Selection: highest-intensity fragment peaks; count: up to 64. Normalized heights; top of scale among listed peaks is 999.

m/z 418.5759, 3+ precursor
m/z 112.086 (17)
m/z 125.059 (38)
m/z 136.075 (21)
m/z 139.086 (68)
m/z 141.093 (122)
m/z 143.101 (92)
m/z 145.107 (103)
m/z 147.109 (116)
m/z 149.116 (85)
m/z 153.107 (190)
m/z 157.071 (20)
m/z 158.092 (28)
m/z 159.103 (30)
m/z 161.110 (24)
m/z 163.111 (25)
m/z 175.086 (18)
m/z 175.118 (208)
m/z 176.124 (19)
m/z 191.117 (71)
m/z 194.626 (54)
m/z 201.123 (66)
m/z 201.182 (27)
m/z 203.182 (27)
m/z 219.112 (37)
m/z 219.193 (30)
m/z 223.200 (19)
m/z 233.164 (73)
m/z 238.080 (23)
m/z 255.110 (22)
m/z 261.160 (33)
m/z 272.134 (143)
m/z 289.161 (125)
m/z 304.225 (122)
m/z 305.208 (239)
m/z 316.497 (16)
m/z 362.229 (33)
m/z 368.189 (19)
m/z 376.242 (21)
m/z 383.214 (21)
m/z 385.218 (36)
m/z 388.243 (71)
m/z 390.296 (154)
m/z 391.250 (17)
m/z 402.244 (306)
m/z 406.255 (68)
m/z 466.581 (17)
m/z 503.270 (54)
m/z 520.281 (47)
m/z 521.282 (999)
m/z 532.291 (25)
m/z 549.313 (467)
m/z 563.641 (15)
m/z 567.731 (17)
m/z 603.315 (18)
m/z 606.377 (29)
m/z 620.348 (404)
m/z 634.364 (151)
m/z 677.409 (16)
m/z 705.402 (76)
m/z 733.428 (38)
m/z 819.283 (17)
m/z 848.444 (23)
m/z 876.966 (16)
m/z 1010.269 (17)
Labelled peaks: 175.118 -> y1 | 289.161 -> y2 | 402.244 -> y3 | 549.313 -> y4 | 620.348 -> y5 | 733.428 -> y6 | 848.444 -> y7 | 406.255 -> b1 | 521.282 -> b2 | 634.364 -> b3 | 705.402 -> b4 | 158.092 -> y1-NH3 | 272.134 -> y2-NH3 | 385.218 -> y3-NH3 | 532.291 -> y4-NH3 | 603.315 -> y5-NH3 | 503.270 -> b2-H2O | 606.377 -> a3 | 677.409 -> a4 | 191.117 -> AF-CO internal | 219.112 -> AF internal | 233.164 -> FL-CO internal | 261.160 -> FL internal | 112.086 -> imm R-NH3 | 305.208 -> cleaved tag
Interpretation: [iTRAQ8plex]-TDIAFLNR (0.99)
Mods: an iTRAQ 8-plex tag on the N-terminus; Chemical formula: C49[13C]7H92N15[15N]O16; Error: -1.9 ppm; Explained intensity: 66%; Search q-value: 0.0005; Source protein: Uncharacterized protein (PTTT1_LOCUS34870, A0A8J9SRC8); Residues: 1-8

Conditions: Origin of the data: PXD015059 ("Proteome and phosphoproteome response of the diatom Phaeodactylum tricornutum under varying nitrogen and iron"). Taxon: Phaeodactylum tricornutum. Enzyme used for proteolysis: trypsin. The mass spectrometer was LTQ Orbitrap Velos.